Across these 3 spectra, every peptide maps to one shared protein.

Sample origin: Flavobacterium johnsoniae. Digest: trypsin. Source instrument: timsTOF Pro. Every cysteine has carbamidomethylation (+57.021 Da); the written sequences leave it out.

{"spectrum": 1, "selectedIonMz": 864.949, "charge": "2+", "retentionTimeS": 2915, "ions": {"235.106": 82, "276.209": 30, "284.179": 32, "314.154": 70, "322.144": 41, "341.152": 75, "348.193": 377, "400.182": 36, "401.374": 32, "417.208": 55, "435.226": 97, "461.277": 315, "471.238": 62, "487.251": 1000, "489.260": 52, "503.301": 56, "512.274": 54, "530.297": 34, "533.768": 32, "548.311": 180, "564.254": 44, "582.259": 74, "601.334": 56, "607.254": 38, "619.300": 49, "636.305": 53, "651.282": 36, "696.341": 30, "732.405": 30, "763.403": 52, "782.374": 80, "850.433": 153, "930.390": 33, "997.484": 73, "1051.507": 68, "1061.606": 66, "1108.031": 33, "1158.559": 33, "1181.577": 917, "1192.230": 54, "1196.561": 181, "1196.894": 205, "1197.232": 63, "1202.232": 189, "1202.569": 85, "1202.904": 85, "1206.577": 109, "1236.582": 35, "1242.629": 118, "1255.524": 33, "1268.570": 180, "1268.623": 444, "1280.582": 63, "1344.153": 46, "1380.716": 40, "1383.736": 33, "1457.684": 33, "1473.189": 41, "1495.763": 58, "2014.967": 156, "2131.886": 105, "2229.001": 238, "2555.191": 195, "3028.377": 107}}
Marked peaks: 487.251 y(4), 763.403 y(6), 850.433 y(7), 997.484 y(8), 1181.577 y(10), 1268.623 y(11), 235.106 b(2), 348.193 b(3), 461.277 b(4), 548.311 b(5), 732.405 b(7), 1242.629 b(11), 417.208 y(7)-NH3^2, 533.768 y(9)-H2O^2, 530.297 b(5)-H2O, 582.259 PSFSY internal
Sequences that fit: {"SFLISPSFSYIPNEK": "secure, 99%"}

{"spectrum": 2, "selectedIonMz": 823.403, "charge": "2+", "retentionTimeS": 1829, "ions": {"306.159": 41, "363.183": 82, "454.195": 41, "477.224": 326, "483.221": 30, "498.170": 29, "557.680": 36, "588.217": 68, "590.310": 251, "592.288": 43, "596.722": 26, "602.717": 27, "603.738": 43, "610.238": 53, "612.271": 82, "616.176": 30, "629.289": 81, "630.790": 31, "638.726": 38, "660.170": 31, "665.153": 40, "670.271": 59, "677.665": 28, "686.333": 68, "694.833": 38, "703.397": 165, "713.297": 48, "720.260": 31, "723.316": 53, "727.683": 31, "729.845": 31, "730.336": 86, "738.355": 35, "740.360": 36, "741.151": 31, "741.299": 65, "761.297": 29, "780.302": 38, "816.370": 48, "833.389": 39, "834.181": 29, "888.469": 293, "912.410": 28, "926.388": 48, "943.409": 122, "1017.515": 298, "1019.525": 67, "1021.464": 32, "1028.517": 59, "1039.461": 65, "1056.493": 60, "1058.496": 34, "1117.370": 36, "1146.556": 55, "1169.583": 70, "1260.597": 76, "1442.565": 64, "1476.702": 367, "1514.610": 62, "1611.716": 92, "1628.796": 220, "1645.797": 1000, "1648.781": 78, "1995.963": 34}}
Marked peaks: 306.159 y(2), 363.183 y(3), 477.224 y(4), 590.310 y(5), 703.397 y(6), 888.469 y(8), 1017.515 y(9), 1146.556 y(10), 1260.597 y(11), 694.833 y(12)^2, 738.355 y(13)^2, 629.289 b(6), 943.409 b(9), 1056.493 b(10), 1169.583 b(11), 729.845 y(13)-NH3^2, 483.221 b(5)-NH3, 612.271 b(6)-NH3, 741.299 b(7)-NH3, 926.388 b(9)-NH3, 1039.461 b(10)-NH3, 1645.797 precursor
Sequences that fit: {"GISQNEEGQIINGMR": "secure, 99%"}

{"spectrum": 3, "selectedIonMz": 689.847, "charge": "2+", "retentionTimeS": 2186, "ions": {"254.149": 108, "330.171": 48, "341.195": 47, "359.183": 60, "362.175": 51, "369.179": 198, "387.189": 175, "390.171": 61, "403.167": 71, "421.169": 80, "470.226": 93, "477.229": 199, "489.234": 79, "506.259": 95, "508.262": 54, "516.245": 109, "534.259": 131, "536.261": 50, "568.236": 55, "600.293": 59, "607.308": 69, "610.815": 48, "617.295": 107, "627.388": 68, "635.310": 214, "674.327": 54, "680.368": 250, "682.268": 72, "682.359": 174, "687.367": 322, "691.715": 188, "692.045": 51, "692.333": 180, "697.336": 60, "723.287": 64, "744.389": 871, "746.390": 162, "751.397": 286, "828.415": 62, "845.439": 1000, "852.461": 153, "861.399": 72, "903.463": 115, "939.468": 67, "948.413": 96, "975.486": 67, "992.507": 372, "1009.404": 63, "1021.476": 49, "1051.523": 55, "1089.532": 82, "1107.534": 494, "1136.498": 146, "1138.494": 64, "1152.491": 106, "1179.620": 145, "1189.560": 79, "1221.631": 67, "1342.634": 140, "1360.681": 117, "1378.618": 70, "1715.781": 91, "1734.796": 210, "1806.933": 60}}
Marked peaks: 477.229 y(4), 687.367 y(6), 744.389 y(7), 845.439 y(8), 992.507 y(9), 1107.534 y(10), 610.815 y(11)^2, 387.189 b(4), 534.259 b(5), 635.310 b(6), 692.333 b(7), 828.415 y(8)-NH3, 975.486 y(9)-NH3, 1089.532 y(10)-H2O, 254.149 b(3)-H2O, 369.179 b(4)-H2O, 516.245 b(5)-H2O, 617.295 b(6)-H2O, 674.327 b(7)-H2O, 506.259 a(5), 607.308 a(6)
Sequences that fit: {"GTLDFTGPLNESK": "secure, 99%"}

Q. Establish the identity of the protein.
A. Ferrichrome-iron receptor (BKM63_15575, A0A1J7CN82).

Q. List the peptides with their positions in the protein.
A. GISQNEEGQIINGMR (118-132), GTLDFTGPLNESK (196-208), SFLISPSFSYIPNEK (232-246).

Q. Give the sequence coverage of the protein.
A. The covered part amounts to 43 of 766 residues (6%).